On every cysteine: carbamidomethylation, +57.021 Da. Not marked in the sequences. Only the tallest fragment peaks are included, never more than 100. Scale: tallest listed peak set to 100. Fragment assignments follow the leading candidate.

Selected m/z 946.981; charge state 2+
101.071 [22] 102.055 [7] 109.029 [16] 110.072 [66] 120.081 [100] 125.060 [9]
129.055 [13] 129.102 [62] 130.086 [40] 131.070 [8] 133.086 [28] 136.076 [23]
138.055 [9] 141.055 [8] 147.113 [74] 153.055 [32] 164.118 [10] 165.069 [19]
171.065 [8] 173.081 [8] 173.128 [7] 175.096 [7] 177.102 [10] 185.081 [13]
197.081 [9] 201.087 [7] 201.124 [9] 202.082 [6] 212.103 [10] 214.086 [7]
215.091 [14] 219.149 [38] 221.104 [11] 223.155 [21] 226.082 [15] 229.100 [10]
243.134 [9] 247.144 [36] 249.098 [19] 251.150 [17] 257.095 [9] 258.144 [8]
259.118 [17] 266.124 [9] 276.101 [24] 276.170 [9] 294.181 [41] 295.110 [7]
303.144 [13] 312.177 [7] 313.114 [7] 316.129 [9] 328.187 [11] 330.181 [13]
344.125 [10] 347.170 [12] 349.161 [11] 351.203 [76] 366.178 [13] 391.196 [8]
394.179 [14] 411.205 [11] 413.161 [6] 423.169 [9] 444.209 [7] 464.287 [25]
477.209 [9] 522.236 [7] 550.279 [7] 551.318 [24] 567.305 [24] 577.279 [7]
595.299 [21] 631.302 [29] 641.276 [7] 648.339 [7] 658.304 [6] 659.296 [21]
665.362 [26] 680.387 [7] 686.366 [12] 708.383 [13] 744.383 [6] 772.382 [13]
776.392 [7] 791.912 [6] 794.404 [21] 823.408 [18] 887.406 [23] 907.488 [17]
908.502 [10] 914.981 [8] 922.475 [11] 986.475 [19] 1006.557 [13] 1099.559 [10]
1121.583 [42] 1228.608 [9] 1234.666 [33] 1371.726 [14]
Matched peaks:
147.113: y_1
294.181: y_2
351.203: y_3
464.287: y_4
551.318: y_5
665.362: y_6
794.404: y_7
907.488: y_8
1006.557: y_9
1121.583: y_10
1234.666: y_11
1371.726: y_12
686.366: y_12++
247.144: b_2
394.179: b_3
522.236: b_4
659.296: b_5
772.382: b_6
887.406: b_7
986.475: b_8
1099.559: b_9
550.279: b_9++
1228.608: b_10
129.102: y_1-H2O
130.086: y_1-NH3
276.170: y_2-H2O
648.339: y_6-NH3
776.392: y_7-H2O
330.181: b_3-CH4SO
595.299: b_5-CH4SO
708.383: b_6-CH4SO
823.408: b_7-CH4SO
922.475: b_8-CH4SO
219.149: a_2
631.302: a_5
744.383: a_6
914.981: precursor-CH4SO++
173.128: internal SL-CO
201.124: internal SL
202.082: internal NS
223.155: internal HI-CO
243.134: internal LE
251.150: internal HI
258.144: internal SLG
266.124: internal QH
276.101: internal M(+15.99)Q
295.110: internal FM(+15.99)
328.187: internal IDV
366.178: internal HID
413.161: internal M(+15.99)QH
423.169: internal FM(+15.99)Q
444.209: internal LENS
101.071: imm Q
102.055: imm E
110.072: imm H
120.081: imm F
Candidates:
- VFM(+15.99)QHIDVLENSLGFK (0.99)
Calculated mass: 1891.9502 Da; Intensity explained: 70%; Backbone bonds with an ion: 14 of 15; Neutral mass: 1891.947 Da; Order not fixed by the main ion series: V1-F2

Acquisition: Organism: Rattus norvegicus. Experimental condition: method: nanoLC-MS/MS, data-dependent acquisition, label-free. enzyme=trypsin.